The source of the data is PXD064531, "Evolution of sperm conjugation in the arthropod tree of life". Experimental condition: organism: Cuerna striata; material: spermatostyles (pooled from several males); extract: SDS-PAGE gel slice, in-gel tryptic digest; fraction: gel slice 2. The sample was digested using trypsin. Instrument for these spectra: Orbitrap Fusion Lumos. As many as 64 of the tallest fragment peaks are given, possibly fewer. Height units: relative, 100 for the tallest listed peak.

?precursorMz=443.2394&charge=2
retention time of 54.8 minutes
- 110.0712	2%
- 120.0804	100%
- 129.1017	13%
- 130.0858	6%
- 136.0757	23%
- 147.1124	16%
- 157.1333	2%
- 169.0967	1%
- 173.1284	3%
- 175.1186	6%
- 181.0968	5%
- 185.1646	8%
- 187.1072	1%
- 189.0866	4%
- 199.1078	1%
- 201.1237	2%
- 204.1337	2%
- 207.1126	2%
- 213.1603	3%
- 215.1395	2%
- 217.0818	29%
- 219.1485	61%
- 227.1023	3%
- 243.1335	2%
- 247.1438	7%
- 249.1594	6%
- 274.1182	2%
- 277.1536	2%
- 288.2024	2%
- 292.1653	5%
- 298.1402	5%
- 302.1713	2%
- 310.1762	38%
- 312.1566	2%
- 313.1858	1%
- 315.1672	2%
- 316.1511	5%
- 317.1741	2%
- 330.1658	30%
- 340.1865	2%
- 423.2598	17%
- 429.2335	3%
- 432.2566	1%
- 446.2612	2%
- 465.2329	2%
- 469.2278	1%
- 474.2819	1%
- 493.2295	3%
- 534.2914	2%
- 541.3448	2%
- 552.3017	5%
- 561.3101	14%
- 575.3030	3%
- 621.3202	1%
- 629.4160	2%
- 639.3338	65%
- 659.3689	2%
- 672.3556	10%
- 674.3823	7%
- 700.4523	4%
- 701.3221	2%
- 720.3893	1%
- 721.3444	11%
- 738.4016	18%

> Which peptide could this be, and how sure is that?
1. FVSELYK	99%

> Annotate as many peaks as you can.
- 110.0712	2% ?
- 120.0804	100% Imm-F
- 129.1017	13% y1-H2O
- 130.0858	6% y1-NH3
- 136.0757	23% Imm-Y
- 147.1124	16% y1
- 157.1333	2% ?
- 169.0967	1% internal-VS-H2O
- 173.1284	3% ?
- 175.1186	6% ?
- 181.0968	5% ?
- 185.1646	8% ?
- 187.1072	1% internal-VS
- 189.0866	4% internal-SE-CO
- 199.1078	1% ?
- 201.1237	2% ?
- 204.1337	2% ?
- 207.1126	2% ?
- 213.1603	3% ?
- 215.1395	2% internal-EL-CO
- 217.0818	29% internal-SE
- 219.1485	61% a2
- 227.1023	3% ?
- 243.1335	2% internal-EL
- 247.1438	7% b2
- 249.1594	6% internal-LY-CO
- 274.1182	2% ?
- 277.1536	2% internal-LY
- 288.2024	2% ?
- 292.1653	5% y2-H2O
- 298.1402	5% internal-VSE-H2O
- 302.1713	2% ?
- 310.1762	38% y2
- 312.1566	2% internal-SEL-H2O
- 313.1858	1% ?
- 315.1672	2% ?
- 316.1511	5% internal-VSE
- 317.1741	2% ?
- 330.1658	30% internal-SEL
- 340.1865	2% ?
- 423.2598	17% y3
- 429.2335	3% internal-VSEL
- 432.2566	1% ?
- 446.2612	2% ?
- 465.2329	2% ?
- 469.2278	1% ?
- 474.2819	1% ?
- 493.2295	3% internal-SELY
- 534.2914	2% y4-H2O
- 541.3448	2% ?
- 552.3017	5% y4
- 561.3101	14% ?
- 575.3030	3% ?
- 621.3202	1% y5-H2O
- 629.4160	2% ?
- 639.3338	65% y5
- 659.3689	2% ?
- 672.3556	10% ?
- 674.3823	7% ?
- 700.4523	4% ?
- 701.3221	2% ?
- 720.3893	1% y6-H2O
- 721.3444	11% ?
- 738.4016	18% y6

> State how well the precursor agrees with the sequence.
We calculate m/z 443.2395, so the error is -0.1 ppm.